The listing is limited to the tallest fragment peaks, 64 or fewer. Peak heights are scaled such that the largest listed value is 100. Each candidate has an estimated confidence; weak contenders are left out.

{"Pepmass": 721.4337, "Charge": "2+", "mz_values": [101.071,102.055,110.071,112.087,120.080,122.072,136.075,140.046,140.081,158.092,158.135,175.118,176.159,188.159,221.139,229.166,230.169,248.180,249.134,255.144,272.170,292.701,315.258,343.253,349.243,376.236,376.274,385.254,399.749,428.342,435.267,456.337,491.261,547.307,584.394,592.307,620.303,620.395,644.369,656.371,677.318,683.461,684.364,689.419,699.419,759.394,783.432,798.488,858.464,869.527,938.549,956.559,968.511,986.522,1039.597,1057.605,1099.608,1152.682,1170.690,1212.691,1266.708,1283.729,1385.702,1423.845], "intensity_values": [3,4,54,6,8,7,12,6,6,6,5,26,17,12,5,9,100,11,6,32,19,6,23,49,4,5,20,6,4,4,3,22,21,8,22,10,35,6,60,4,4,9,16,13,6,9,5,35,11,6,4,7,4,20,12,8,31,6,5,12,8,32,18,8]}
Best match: [+229.1629]-LIQVDASTLPR
ID confidence: 99%
Calculated mass: 1440.8503 Da; Precursor error: +1.8 ppm; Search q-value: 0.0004; From protein: SAM domain-containing protein (NEMVEDRAFT_v1g25465, A7SG04); Residues: 45-55; Taxon: Nematostella vectensis; Order taken from the database: none
Peak labels:
175.118  y1
272.170  y2
385.254  y3
644.369  y6
759.394  y7
858.464  y8
986.522  y9
1099.608  y10
343.253  b1
456.337  b2
584.394  b3
683.461  b4
798.488  b5
869.527  b6
956.559  b7
1057.605  b8
1170.690  b9
158.092  y1-NH3
255.144  y2-NH3
968.511  y9-H2O
938.549  b7-H2O
1039.597  b8-H2O
1152.682  b9-H2O
315.258  a1
428.342  a2
101.071  immonium Q
112.087  immonium R-NH3
230.169  tag ion

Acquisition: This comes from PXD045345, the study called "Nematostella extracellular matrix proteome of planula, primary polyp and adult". The analysed material came from Nematostella vectensis. Conditions of this sample: material: decellularized mesoglea (extracellular matrix). Proteins were cut into peptides with trypsin. MS/MS acquired on Q Exactive.